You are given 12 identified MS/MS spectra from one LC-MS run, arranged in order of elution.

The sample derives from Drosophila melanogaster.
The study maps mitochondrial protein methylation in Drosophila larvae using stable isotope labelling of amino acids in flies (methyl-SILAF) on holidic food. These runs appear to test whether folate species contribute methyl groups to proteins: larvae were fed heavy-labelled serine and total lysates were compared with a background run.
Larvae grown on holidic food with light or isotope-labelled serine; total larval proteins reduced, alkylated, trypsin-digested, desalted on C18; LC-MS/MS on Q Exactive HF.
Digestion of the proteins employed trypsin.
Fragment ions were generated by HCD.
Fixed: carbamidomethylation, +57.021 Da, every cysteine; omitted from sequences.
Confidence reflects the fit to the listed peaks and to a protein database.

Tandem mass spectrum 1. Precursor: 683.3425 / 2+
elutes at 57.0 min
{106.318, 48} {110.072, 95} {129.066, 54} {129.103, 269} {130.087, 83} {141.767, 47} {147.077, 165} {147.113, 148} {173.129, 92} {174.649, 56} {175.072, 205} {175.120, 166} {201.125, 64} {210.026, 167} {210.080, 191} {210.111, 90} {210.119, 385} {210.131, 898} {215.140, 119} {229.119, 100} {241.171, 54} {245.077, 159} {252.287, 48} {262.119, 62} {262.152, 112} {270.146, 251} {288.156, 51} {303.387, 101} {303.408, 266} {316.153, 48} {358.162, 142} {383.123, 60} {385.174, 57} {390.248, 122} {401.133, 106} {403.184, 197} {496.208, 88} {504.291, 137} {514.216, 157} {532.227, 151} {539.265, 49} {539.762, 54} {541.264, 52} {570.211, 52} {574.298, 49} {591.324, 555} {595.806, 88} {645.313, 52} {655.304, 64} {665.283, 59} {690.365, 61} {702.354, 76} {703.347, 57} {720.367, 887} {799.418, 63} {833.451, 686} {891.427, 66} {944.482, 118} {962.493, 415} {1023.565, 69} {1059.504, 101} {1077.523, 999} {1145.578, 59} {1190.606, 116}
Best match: SSIDEIESNKSR at M+1 0.99
Annotation: 147.077 [a(2)]; 173.129 [int SI-CO]; 175.072 [b(2)]; 175.120 [y(1)]; 201.125 [int SI]; 229.119 [int ID]; 245.077 [int DE]; 262.152 [y(2)]; 270.146 [b(3)-H2O]; 288.156 [b(3)]; 316.153 [int SID]; 358.162 [int IDE]; 385.174 [b(4)-H2O]; 390.248 [y(3)]; 403.184 [b(4)]; 504.291 [y(4)]; 514.216 [b(5)-H2O]; 532.227 [b(5)]; 539.265 [y(9)^2]; 539.762 [y(9)^2 13C]; 574.298 [y(5)-NH3]; 591.324 [y(5)]; 595.806 [y(10)^2]; 645.313 [b(6)]; 702.354 [y(6)-H2O]; 703.347 [y(6)-NH3]; 720.367 [y(6)]; 833.451 [y(7)]; 944.482 [y(8)-H2O]; 962.493 [y(8)]; 1059.504 [y(9)-H2O]; 1077.523 [y(9)]; 1190.606 [y(10)]

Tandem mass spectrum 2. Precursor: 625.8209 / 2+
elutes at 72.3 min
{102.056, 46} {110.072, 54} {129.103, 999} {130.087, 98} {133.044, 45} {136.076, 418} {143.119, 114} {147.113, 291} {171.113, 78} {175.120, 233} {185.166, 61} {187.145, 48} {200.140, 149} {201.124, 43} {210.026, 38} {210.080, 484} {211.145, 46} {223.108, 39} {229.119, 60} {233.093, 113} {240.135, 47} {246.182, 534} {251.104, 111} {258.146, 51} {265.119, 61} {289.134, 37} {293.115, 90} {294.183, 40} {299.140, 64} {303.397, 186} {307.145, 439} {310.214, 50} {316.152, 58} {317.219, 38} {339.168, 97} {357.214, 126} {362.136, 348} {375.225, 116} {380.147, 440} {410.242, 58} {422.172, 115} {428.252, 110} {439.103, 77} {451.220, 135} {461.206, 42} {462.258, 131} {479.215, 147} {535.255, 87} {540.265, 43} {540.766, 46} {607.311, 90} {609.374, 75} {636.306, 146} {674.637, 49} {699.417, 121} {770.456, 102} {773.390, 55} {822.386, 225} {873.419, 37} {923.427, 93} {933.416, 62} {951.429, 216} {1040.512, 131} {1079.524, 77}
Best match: VAKEWTLDCK at M+1 0.99
Annotation: 102.056 [imm(E)]; 129.103 [y(1)-H2O]; 130.087 [y(1)-NH3]; 133.044 [imm(C(cam))]; 143.119 [a(2)]; 147.113 [y(1)]; 171.113 [b(2)]; 289.134 [y(2)-H2O]; 307.145 [y(2)]; 410.242 [b(4)-H2O]; 422.172 [y(3)]; 428.252 [b(4)]; 535.255 [y(4)]; 540.265 [y(8)^2]; 540.766 [y(8)^2 13C]; 636.306 [y(5)]; 822.386 [y(6)]; 933.416 [y(7)-H2O]; 951.429 [y(7)]; 1079.524 [y(8)]

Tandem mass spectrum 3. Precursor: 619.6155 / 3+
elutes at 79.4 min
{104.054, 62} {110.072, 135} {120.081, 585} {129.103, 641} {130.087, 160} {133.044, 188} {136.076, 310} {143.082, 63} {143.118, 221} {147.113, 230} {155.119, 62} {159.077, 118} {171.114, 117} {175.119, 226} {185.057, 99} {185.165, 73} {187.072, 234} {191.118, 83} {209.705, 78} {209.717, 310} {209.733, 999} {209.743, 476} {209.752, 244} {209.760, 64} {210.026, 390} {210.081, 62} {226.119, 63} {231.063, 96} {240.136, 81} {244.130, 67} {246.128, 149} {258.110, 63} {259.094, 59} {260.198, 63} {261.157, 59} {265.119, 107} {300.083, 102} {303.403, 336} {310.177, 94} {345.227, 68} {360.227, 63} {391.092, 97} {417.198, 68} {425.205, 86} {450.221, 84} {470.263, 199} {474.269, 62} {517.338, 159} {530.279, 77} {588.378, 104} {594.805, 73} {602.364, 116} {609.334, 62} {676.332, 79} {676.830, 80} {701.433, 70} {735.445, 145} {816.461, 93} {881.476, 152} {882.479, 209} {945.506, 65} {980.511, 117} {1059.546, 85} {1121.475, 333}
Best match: DDCLYENEDVKEAVR at M+2 0.90
Annotation: 133.044 [imm(C(cam))]; 136.076 [imm(Y)]; 175.119 [y(1)]; 231.063 [b(2)]; 345.227 [y(3)]; 391.092 [b(3)]; 474.269 [y(4)]; 530.279 [y(9)^2]; 594.805 [y(10)^2]; 602.364 [y(5)]; 676.332 [y(11)^2]; 676.830 [y(11)^2 13C]; 701.433 [y(6)]; 816.461 [y(7)]; 945.506 [y(8)]; 1059.546 [y(9)]

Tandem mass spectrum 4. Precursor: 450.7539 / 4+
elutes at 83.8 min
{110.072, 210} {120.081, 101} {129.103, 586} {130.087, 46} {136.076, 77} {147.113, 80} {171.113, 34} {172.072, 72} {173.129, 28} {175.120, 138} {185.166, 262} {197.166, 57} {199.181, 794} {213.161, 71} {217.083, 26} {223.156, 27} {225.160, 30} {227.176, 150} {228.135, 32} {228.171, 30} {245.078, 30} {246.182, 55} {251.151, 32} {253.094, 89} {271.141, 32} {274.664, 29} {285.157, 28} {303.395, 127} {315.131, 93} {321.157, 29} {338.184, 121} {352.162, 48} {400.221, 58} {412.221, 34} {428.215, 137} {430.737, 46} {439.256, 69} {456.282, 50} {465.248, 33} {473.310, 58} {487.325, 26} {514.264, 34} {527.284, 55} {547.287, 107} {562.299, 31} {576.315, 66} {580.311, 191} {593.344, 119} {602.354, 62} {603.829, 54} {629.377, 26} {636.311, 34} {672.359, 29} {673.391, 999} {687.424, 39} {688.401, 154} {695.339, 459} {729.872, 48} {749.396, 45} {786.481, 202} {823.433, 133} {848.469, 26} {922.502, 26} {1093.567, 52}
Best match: KLVDHIGNVKDELYR at M+1 0.99
Annotation: 110.072 [imm(H)]; 136.076 [imm(Y)]; 175.120 [y(1)]; 225.160 [b(2)-NH3]; 271.141 [int GNV]; 285.157 [int IGN]; 321.157 [y(2)-NH3]; 338.184 [y(2)]; 352.162 [int VDH]; 412.221 [y(6)^2]; 430.737 [b(8)-NH3^2]; 456.282 [b(4)]; 465.248 [int LVDH]; 547.287 [y(9)^2]; 562.299 [y(4)-H2O]; 576.315 [b(5)-NH3]; 580.311 [y(4)]; 593.344 [b(5)]; 603.829 [y(10)^2]; 672.359 [y(11)^2]; 695.339 [y(5)]; 729.872 [y(12)^2]; 823.433 [y(6)]; 922.502 [y(7)]; 1093.567 [y(9)]

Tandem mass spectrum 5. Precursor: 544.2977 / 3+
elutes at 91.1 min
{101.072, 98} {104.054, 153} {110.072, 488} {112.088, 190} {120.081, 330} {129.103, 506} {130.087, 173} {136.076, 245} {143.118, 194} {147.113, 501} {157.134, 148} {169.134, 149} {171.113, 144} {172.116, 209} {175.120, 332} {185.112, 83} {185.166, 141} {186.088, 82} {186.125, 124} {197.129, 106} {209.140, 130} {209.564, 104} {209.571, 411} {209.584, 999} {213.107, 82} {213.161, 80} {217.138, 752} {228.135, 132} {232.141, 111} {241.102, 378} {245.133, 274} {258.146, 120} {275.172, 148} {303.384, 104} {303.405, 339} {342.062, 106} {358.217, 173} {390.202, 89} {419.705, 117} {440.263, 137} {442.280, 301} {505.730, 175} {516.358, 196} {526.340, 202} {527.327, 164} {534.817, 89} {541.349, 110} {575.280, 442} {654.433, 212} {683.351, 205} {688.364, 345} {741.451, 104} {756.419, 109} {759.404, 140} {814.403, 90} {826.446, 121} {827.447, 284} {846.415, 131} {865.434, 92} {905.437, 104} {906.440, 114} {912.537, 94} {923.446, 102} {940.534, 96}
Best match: MILVQANTAIGQDQK at M+1 0.98
Annotation: 101.072 [imm(Q)]; 104.054 [imm(M)]; 129.103 [y(1)-H2O]; 130.087 [y(1)-NH3]; 147.113 [y(1)]; 217.138 [a(2)]; 245.133 [b(2)]; 258.146 [y(2)-NH3]; 275.172 [y(2)]; 358.217 [b(3)]; 390.202 [y(3)]; 575.280 [y(5)]; 688.364 [y(6)]; 759.404 [y(7)]

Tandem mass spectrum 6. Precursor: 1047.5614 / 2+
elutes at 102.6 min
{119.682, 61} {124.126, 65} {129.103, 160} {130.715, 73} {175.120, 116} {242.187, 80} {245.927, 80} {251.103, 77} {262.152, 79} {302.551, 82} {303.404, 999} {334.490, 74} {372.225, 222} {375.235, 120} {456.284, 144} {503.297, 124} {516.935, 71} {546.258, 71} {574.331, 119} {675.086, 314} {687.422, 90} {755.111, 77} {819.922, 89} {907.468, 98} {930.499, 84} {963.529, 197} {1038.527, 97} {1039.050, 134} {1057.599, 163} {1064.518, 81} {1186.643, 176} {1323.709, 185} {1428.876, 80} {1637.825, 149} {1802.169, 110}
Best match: IKVDGQEHELQELAQISR at M+1 0.99
Annotation: 175.120 [y(1)]; 242.187 [b(2)]; 262.152 [y(2)]; 375.235 [y(3)]; 456.284 [b(4)]; 503.297 [y(4)]; 574.331 [y(5)]; 687.422 [y(6)]; 907.468 [b(8)]; 1038.527 [prec-NH3^2]; 1057.599 [y(9)]; 1186.643 [y(10)]; 1323.709 [y(11)]; 1637.825 [y(14)]

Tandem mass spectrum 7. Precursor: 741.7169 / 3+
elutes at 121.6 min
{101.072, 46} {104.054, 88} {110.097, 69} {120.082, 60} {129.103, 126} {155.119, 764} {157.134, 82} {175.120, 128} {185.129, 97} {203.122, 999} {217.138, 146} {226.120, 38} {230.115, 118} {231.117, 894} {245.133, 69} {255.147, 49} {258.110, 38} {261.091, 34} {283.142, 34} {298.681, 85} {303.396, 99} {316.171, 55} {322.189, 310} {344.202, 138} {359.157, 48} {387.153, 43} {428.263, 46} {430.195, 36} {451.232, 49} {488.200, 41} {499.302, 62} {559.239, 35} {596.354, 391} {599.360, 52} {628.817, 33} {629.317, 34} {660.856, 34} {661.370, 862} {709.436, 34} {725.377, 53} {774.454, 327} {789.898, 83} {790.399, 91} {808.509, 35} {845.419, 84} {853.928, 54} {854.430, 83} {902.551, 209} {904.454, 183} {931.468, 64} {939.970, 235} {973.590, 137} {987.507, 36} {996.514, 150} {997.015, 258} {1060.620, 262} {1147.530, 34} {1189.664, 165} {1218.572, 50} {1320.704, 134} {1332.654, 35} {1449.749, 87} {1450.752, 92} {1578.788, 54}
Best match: VMIATQEEMESAKLPLEFR at M+1 0.99
Annotation: 101.072 [imm(Q)]; 104.054 [imm(M)]; 120.082 [imm(F)]; 157.134 [int IA-CO]; 175.120 [y(1)]; 185.129 [int IA]; 203.122 [a(2)]; 217.138 [int MI-CO]; 226.120 [y(3)^2]; 230.115 [int TQ]; 231.117 [b(2)]; 245.133 [int MI]; 258.110 [int QE]; 261.091 [int EM]; 316.171 [int MIA]; 322.189 [y(2)]; 344.202 [b(3)]; 359.157 [int TQE]; 387.153 [int QEE]; 430.195 [int ATQE]; 451.232 [y(3)]; 488.200 [int TQEE]; 660.856 [y(11)^2]; 661.370 [y(5)]; 725.377 [y(12)^2]; 774.454 [y(6)]; 789.898 [y(13)^2]; 790.399 [y(13)^2 13C]; 845.419 [y(14)-NH3^2]; 853.928 [y(14)^2]; 854.430 [y(14)^2 13C]; 902.551 [y(7)]; 904.454 [y(15)^2]; 939.970 [y(16)^2]; 973.590 [y(8)]; 987.507 [y(17)-H2O^2]; 996.514 [y(17)^2]; 997.015 [y(17)^2 13C]; 1060.620 [y(9)]; 1189.664 [y(10)]; 1320.704 [y(11)]; 1449.749 [y(12)]; 1450.752 [y(12) 13C]; 1578.788 [y(13)]

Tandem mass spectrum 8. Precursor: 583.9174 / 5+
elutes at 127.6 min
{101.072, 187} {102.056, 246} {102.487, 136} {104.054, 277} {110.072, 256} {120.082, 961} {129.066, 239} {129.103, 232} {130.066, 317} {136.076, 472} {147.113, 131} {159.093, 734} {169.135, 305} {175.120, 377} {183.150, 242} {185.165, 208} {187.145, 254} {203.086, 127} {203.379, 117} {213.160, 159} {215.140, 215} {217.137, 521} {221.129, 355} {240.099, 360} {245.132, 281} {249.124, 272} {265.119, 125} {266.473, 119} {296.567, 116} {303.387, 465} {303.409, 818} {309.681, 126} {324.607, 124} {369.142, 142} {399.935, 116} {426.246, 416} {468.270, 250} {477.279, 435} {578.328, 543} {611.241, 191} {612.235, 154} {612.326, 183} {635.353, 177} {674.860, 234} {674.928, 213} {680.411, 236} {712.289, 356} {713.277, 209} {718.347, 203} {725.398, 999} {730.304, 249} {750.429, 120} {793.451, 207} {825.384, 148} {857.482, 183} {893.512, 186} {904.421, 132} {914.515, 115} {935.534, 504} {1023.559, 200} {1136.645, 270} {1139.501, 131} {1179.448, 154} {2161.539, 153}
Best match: QQEQDTLLMIQHRPLFPIFTSSKR at M+2 0.90
Annotation: 101.072 [a(1)]; 102.056 [imm(E)]; 104.054 [imm(M)]; 110.072 [imm(H)]; 120.082 [imm(F)]; 175.120 [y(1)]; 240.099 [b(2)-NH3]; 369.142 [b(3)-NH3]; 468.270 [y(8)^2]; 477.279 [y(4)]; 578.328 [y(5)]; 611.241 [b(5)-H2O]; 712.289 [b(6)-H2O]; 713.277 [b(6)-NH3]; 725.398 [y(6)]; 730.304 [b(6)]; 793.451 [y(13)^2]; 825.384 [b(7)-H2O]; 857.482 [y(14)^2]; 935.534 [y(8)]

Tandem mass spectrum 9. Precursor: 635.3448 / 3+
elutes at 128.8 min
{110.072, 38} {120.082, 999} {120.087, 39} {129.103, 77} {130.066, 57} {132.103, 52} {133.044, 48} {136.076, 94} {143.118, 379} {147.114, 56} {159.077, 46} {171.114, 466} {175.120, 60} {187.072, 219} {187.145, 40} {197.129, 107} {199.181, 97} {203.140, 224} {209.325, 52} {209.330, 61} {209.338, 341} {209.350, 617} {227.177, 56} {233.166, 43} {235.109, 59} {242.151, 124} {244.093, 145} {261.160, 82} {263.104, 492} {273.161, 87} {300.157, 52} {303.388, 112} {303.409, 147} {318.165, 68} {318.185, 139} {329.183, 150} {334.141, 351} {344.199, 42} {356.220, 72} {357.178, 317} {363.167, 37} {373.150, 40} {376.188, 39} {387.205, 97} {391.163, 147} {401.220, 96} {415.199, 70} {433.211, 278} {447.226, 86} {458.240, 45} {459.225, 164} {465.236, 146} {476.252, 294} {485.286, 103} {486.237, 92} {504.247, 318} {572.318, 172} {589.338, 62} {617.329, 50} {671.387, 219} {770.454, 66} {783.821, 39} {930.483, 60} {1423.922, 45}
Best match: LLELFGAGTACVVSPVNR at M+1 0.90
Annotation: 120.082 [imm(F)]; 133.044 [imm(C(cam))]; 175.120 [y(1)]; 199.181 [a(2)]; 227.177 [b(2)]; 318.185 [int LFG]; 356.220 [b(3)]; 447.226 [int ELFG]; 485.286 [y(4)]; 572.318 [y(5)]; 671.387 [y(6)]; 770.454 [y(7)]; 930.483 [y(8)]

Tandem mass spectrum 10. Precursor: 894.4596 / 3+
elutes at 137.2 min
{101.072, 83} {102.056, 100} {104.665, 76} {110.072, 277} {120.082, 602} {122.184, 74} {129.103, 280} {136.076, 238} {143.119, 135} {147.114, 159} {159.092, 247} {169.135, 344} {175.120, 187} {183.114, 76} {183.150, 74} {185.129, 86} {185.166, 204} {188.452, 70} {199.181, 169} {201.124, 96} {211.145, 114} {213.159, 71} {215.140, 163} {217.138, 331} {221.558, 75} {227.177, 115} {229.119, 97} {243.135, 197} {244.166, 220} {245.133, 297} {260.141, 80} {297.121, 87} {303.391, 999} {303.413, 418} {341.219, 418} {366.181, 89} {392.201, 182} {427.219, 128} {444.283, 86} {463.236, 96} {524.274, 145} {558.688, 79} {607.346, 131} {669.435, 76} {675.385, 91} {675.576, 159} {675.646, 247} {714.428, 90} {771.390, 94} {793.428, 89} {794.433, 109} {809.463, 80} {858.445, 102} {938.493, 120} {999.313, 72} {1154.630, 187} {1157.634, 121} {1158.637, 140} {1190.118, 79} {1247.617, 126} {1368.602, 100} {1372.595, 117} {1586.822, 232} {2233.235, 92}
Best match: IMFAFGPSLEPFSTPECVISKPPK at M+2 0.90
Annotation: 102.056 [imm(E)]; 120.082 [imm(F)]; 129.103 [y(1)-H2O]; 147.114 [y(1)]; 217.138 [a(2)]; 244.166 [y(2)]; 245.133 [b(2)]; 341.219 [y(3)]; 366.181 [int FAF]; 392.201 [b(3)]; 427.219 [int PSLE]; 463.236 [b(4)]; 524.274 [int PSLEP]; 669.435 [y(6)]; 858.445 [y(15)^2]; 1154.630 [y(10)]; 1586.822 [y(14)]

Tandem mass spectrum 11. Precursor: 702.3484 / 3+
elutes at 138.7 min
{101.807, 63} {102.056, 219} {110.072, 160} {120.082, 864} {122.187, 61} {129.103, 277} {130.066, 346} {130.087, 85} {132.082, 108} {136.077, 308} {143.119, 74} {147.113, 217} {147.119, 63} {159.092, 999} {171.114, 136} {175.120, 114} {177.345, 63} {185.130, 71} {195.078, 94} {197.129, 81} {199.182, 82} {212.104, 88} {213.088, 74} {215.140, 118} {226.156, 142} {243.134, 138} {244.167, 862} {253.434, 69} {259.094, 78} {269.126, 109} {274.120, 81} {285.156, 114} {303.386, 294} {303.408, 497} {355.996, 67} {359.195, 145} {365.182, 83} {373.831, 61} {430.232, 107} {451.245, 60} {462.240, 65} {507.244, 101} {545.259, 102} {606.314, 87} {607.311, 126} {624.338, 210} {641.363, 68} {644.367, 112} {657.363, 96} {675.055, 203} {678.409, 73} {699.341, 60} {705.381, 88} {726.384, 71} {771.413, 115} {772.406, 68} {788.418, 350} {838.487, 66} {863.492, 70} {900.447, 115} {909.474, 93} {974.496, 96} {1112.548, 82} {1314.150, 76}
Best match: NPGLELFEETWSGTLADPK at M+1 0.99
Annotation: 102.056 [imm(E)]; 120.082 [imm(F)]; 129.103 [y(1)-H2O]; 130.087 [y(1)-NH3]; 143.119 [int GL-CO]; 147.113 [y(1)]; 159.092 [imm(W)]; 171.114 [int GL]; 185.130 [int LA]; 195.078 [b(2)-NH3]; 197.129 [int TL-H2O]; 212.104 [b(2)]; 213.088 [int DP]; 215.140 [int TL]; 226.156 [y(2)-H2O]; 243.134 [int LE]; 244.167 [y(2)]; 259.094 [int EE]; 269.126 [b(3)]; 274.120 [int WS]; 359.195 [y(3)]; 365.182 [b(4)-NH3]; 430.232 [y(4)]; 607.311 [b(6)-NH3]; 624.338 [b(6)]; 644.367 [y(6)]; 657.363 [int PGLELF]; 771.413 [b(7)]; 788.418 [y(8)]; 900.447 [b(8)]; 974.496 [y(9)]

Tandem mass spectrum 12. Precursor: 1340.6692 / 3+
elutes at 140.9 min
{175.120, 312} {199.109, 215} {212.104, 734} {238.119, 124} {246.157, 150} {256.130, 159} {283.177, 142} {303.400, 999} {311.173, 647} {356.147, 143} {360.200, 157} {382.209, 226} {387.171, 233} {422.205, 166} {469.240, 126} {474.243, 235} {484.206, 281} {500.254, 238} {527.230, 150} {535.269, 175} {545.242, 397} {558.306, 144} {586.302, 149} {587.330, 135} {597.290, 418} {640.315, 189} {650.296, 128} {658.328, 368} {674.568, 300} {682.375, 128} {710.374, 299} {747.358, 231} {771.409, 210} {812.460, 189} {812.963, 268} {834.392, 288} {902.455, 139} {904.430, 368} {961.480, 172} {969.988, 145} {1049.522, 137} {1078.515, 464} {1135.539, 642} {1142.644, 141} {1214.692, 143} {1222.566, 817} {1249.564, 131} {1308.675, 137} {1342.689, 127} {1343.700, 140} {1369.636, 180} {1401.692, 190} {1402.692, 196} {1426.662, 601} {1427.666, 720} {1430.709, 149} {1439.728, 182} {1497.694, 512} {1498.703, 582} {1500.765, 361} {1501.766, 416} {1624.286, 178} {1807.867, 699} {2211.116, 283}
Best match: ASPTGMILMDEVRVPEEQ(deam)LLPNVAGFSGPFSCLNNAR at M+2 0.85; else other 0.15
Annotation: 175.120 [y(1)]; 199.109 [int PT]; 212.104 [int PN]; 238.119 [b(3)-H2O]; 246.157 [y(2)]; 256.130 [b(3)]; 311.173 [int PNV]; 356.147 [int PEE]; 360.200 [y(3)]; 382.209 [int PNVA]; 387.171 [int PTGM]; 474.243 [y(4)]; 500.254 [int PTGMI]; 527.230 [b(6)-H2O]; 545.242 [b(6)]; 586.302 [int PNVAGF]; 587.330 [y(5)]; 640.315 [b(7)-H2O]; 658.328 [b(7)]; 747.358 [y(6)]; 771.409 [b(8)]; 834.392 [y(7)]; 902.455 [b(9)]; 904.430 [y(17)^2]; 1049.522 [b(19)^2]; 1078.515 [y(9)]; 1135.539 [y(10)]; 1222.566 [y(11)]; 1369.636 [y(12)]; 1401.692 [b(13)]; 1402.692 [b(13) 13C]; 1426.662 [y(13)]; 1427.666 [y(13) 13C]; 1497.694 [y(14)]; 1498.703 [y(14) 13C]; 1500.765 [b(14)]; 1501.766 [b(14) 13C]; 1624.286 [y(29)^2]; 1807.867 [y(17)]; 2211.116 [b(20)]